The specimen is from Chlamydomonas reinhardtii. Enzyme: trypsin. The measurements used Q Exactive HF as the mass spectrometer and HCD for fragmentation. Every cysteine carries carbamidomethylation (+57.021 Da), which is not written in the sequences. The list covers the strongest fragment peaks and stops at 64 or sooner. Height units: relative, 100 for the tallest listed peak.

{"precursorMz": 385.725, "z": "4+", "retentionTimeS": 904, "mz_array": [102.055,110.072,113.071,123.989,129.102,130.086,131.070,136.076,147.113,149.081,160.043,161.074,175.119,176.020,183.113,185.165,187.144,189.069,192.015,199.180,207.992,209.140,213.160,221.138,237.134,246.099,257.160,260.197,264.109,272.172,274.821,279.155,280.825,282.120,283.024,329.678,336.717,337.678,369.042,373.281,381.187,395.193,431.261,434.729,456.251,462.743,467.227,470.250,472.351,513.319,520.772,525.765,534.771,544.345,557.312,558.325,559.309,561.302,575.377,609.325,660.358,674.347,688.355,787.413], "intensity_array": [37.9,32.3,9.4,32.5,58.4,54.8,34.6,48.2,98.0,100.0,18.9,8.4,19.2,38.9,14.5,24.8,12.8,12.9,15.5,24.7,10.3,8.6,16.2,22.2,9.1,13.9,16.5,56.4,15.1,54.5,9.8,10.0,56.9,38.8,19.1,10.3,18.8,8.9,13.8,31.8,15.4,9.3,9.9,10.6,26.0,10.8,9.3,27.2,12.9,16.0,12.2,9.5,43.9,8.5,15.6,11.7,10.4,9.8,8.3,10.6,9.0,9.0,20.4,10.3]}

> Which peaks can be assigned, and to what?
m/z 102.055: immonium E
m/z 110.072: immonium H
m/z 129.102: y_1-H2O
m/z 130.086: y_1-NH3
m/z 147.113: y_1
m/z 187.144: y_3 2+
m/z 260.197: y_2
m/z 264.109: b_3-H2O
m/z 282.120: b_3
m/z 336.717: y_6 2+
m/z 337.678: b_6 2+
m/z 373.281: y_3
m/z 381.187: b_4
m/z 395.193: internal-PPAE
m/z 434.729: b_8 2+
m/z 470.250: b_9 2+
m/z 472.351: y_4
m/z 525.765: b_10-H2O 2+
m/z 534.771: b_10 2+
m/z 674.347: b_6

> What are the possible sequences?
GSHVHRPPAEVLIK, probability 0.99